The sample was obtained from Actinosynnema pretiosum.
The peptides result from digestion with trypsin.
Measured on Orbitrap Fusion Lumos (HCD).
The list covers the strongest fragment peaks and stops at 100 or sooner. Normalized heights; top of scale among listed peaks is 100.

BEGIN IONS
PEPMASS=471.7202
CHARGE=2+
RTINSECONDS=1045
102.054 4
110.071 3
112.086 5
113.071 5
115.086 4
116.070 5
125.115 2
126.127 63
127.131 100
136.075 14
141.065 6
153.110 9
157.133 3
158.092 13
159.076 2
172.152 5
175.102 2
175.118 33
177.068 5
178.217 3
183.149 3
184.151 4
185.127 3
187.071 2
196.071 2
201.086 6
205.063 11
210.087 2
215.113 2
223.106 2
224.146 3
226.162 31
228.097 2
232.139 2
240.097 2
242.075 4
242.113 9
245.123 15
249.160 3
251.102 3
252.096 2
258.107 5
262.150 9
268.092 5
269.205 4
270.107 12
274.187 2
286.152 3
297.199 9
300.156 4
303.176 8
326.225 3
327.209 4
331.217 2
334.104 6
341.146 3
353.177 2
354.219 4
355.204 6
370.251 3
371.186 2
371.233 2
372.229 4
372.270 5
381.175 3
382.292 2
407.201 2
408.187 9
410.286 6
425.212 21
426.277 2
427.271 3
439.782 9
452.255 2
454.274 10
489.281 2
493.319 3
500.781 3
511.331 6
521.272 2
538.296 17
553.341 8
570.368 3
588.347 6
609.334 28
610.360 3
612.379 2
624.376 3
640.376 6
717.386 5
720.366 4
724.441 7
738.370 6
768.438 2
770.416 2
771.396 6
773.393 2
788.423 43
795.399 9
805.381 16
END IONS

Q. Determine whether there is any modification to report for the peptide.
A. Yes, the peptide carries oxidation on M1.

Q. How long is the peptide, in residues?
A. Residue count: 8.

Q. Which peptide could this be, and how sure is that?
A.
#1 M(ox)GEALYSR (very high)

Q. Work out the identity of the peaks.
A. {"y1": 175.118, "y5": 609.334, "y3": 425.212, "y4": 538.296, "y2-NH3": 245.123, "imm Y": 136.075, "y1-NH3": 158.092, "b3-CH4SO": 270.107, "b2": 205.063, "y2": 262.150, "y7": 795.399, "y3-NH3": 408.187, "b3": 334.104, "y6": 738.370, "b2-CH4SO": 141.065, "int. GEA": 258.107, "imm R-NH3": 112.086, "a2": 177.068, "imm E": 102.054, "y6-H2O": 720.366, "b4-CH4SO": 341.146, "int. GEA-H2O": 240.097, "y3-H2O": 407.201, "y4-NH3": 521.272}